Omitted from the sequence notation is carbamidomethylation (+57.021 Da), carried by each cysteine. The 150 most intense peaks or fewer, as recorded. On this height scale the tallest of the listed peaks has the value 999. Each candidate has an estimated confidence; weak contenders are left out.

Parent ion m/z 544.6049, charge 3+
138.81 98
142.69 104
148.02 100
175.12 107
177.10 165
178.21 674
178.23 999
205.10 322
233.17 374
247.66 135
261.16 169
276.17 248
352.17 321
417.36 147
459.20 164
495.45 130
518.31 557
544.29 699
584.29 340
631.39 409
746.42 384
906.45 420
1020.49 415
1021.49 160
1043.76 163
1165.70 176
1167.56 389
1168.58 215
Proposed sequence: FGFIFNCDIK(+114.04)TR
Confidence in the match: 99%
Other candidates: -
Modifications: a diglycine remnant of ubiquitin on K10
Molecular formula: C74H110N20O20S
Share of listed intensity explained: 54%
Backbone bonds with an ion: 10 of 11
Protein's organism: Homo sapiens
Annotated peaks: 175.12 y1, 276.17 y2, 518.31 y3, 631.39 y4, 746.42 y5, 906.45 y6, 1020.49 y7, 1167.56 y8, 584.29 y8 2+, 205.10 b2, 352.17 b3, 177.10 a2, 233.17 internal FI-CO, 261.16 internal FI

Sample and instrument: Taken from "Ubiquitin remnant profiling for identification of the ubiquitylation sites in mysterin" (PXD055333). The origin of the sample is Homo sapiens. Conditions of this sample: strain: HEK293T; material: cells; extract: K-ε-GG ubiquitin remnant peptide enrichment. Protease used: trypsin. Instrument used: Orbitrap Fusion Lumos. Fragmentation used: HCD.